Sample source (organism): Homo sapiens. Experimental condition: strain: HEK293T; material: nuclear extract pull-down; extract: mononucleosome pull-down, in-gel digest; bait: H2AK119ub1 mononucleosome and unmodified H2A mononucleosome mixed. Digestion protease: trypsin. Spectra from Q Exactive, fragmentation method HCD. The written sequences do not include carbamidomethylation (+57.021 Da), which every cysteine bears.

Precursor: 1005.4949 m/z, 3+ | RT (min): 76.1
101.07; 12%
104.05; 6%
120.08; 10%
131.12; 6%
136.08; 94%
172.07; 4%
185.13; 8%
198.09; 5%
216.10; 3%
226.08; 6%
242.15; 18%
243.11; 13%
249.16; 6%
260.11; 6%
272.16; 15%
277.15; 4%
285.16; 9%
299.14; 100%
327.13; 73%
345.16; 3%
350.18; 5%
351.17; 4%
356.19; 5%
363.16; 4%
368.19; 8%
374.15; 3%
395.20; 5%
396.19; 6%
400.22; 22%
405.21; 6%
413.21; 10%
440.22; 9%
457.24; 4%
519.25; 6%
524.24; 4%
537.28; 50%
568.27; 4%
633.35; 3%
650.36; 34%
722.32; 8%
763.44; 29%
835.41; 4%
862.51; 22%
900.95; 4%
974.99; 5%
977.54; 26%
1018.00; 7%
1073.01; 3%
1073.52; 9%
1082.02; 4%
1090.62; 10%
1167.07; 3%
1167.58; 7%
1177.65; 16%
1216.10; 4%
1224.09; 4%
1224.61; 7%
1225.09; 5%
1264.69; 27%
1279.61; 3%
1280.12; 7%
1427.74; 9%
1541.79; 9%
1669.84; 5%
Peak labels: 185.13 (y1) | 272.16 (y2) | 400.22 (y3) | 537.28 (y4) | 650.36 (y5) | 763.44 (y6) | 862.51 (y7) | 977.54 (y8) | 1090.62 (y9) | 1177.65 (y10) | 1264.69 (y11) | 1427.74 (y12) | 1541.79 (y13) | 1669.84 (y14) | 900.95 (y15^2) | 1018.00 (y17^2) | 1082.02 (y18^2) | 1167.07 (y20^2) | 327.13 (b2) | 440.22 (b3) | 568.27 (b4) | 1073.52 (y18-NH3^2) | 1279.61 (y22-NH3^2) | 722.32 (b6-NH3) | 299.14 (a2) | 172.07 (internal NG) | 198.09 (internal QS-H2O) | 216.10 (internal QS) | 242.15 (internal IQ) | 243.11 (internal QN) | 249.16 (internal YI-CO) | 260.11 (internal MQ) | 277.15 (internal YI) | 285.16 (internal NGI) | 345.16 (internal QSF-H2O) | 356.19 (internal IQN) | 363.16 (internal QSF) | 374.15 (internal MQN) | 405.21 (internal YIQ) | 413.21 (internal IQNG) | 519.25 (internal YIQN) | 101.07 (imm. Q) | 104.05 (imm. M) | 120.08 (imm. F) | 136.08 (imm. Y) | 1167.58 (y20^2+i) | 1280.12 (y22-NH3^2+i)
Putative IDs:
- YYIQNGIQSFMQNYSSIDVLLHQSR(+10) | high, 99%
Calculated monoisotopic mass: 3013.4632 Da
Error: -0.1 ppm
Share of listed intensity explained: 90%
From protein: DNA-dependent protein kinase catalytic subunit (PRKDC, P78527)
Location: 3101-3125
Order taken from the database: G6-I7, S9-F10